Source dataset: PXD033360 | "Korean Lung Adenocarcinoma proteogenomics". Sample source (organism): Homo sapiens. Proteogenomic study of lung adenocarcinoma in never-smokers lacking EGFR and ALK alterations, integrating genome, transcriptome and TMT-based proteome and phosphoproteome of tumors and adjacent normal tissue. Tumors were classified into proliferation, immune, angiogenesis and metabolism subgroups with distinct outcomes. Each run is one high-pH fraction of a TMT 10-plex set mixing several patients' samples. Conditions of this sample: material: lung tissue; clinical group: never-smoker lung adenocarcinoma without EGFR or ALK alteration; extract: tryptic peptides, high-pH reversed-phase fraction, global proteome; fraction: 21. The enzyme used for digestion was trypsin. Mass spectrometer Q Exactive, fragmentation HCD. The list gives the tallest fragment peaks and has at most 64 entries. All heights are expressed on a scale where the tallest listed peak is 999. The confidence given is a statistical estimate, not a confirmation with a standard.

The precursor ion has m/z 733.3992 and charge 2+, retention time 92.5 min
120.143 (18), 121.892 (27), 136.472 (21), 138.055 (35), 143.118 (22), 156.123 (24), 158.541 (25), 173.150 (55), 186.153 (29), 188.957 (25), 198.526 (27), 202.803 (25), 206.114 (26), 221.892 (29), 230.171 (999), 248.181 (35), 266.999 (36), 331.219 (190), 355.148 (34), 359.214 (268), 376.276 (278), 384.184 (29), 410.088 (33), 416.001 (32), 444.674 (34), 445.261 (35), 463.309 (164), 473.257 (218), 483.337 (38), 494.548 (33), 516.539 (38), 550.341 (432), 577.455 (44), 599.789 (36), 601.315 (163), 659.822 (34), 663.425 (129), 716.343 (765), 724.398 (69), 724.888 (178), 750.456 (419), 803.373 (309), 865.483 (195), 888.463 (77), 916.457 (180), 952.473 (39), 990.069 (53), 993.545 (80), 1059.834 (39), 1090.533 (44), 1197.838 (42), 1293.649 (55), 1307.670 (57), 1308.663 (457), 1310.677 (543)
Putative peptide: (tmt)-ENQDSISSK(tmt) [0.99]
Monoisotopic mass: 1464.7826 Da | Precursor error: +0.9 ppm | Share of listed intensity explained: 71% | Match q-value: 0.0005 | Precursor neutral mass: 1464.784 Da | Cleavage: one end was not made by the enzyme
Peak assignments:
mz,ion
230.17,intact tag
331.22,a1+
359.21,b1+
376.28,y1+
445.26,a2+
463.31,y2+
473.26,b2+
550.34,y3+
601.32,b3+
663.43,y4+
716.34,b4+
724.40,parent-H2O++
724.89,parent-NH3++
750.46,y5+
803.37,b5+
865.48,y6+
888.46,a6+
916.46,b6+
993.55,y7+
1090.53,b8+